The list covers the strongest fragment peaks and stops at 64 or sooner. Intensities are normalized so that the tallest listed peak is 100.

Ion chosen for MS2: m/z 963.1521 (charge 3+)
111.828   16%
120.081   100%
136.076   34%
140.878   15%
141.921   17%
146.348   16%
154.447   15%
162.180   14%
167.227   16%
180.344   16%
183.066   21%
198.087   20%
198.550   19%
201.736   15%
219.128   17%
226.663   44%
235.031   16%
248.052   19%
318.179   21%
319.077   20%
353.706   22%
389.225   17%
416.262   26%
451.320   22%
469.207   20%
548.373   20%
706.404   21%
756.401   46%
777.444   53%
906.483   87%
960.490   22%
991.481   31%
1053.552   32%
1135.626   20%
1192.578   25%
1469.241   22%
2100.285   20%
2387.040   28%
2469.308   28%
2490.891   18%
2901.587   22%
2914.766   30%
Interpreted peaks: 416.262 [y(3)]; 756.401 [y(6)]; 960.490 [y(8)]; 1192.578 [y(10)]; 706.404 [b(4)]; 777.444 [b(5)]; 906.483 [b(6)]; 1053.552 [b(7)]; 469.207 [int(PQDQ)]; 120.081 [imm(F)]
Likeliest peptide: [TMTpro]-NSSLAEFVQSLSQTMGFPQDQIR (90%)
PTMs: a TMTpro tag on the N-terminus | Molecular formula: C119[13C]7H200N32[15N]2O41S | Calculated monoisotopic mass: 2886.4506 Da | Bonds covered: 8 of 22 | Protein: Ubiquitin carboxyl-terminal hydrolase 7 (USP7, Q93009) | Species: Homo sapiens | Order not fixed by the main ion series: N1-L4, V8-Q13, T14-M15, G16-F17, P18-D20, Q21-R23

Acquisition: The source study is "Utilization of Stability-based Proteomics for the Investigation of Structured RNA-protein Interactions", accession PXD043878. organism=Homo sapiens. The sample: strain: LNCaP; material: nuclear lysate. Cleaved with trypsin. The peptide ions were fragmented by HCD; the mass spectrometer was Orbitrap Exploris 480.